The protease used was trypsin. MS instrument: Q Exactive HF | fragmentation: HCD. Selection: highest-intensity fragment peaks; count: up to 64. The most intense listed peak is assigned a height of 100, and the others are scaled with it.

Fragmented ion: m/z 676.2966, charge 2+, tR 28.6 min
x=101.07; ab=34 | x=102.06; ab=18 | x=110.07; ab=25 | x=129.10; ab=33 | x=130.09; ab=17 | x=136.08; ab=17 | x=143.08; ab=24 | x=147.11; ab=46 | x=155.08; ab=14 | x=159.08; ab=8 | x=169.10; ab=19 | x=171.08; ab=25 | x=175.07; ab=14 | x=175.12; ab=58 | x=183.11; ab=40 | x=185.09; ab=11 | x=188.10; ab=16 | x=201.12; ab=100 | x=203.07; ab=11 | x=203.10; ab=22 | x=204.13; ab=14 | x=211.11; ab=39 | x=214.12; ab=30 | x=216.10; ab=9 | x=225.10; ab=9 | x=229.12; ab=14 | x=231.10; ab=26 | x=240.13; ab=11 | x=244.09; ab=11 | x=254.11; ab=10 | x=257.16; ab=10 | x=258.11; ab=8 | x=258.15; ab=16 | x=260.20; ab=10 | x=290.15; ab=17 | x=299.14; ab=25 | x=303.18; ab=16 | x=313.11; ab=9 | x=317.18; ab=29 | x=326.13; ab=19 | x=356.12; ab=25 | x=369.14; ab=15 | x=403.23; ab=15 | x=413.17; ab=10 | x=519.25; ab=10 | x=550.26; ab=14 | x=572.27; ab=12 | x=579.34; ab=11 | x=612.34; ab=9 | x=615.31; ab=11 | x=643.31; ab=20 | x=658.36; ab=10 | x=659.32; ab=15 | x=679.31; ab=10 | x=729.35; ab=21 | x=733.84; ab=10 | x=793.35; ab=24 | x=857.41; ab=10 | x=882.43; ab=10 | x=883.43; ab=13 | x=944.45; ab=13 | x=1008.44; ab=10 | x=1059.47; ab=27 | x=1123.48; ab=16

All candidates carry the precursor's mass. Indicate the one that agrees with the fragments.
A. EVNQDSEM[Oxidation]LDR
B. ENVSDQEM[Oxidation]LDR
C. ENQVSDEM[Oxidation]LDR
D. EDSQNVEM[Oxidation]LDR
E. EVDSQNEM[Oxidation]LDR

E, which is EVDSQNEM[Oxidation]LDR.

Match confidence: very high, 99%
Labelled peaks:
201.12  a2
175.12  y1
211.11  b2-H2O
101.07  immonium Q
1059.47  y9-CH4SO
793.35  y6
729.35  y6-CH4SO
326.13  b3-H2O
102.06  a1
290.15  y2
1123.48  y9
403.23  y3
550.26  y4
229.12  b2
944.45  y8-CH4SO
615.31  y5-CH4SO
679.31  y5
413.17  b4-H2O
1008.44  y8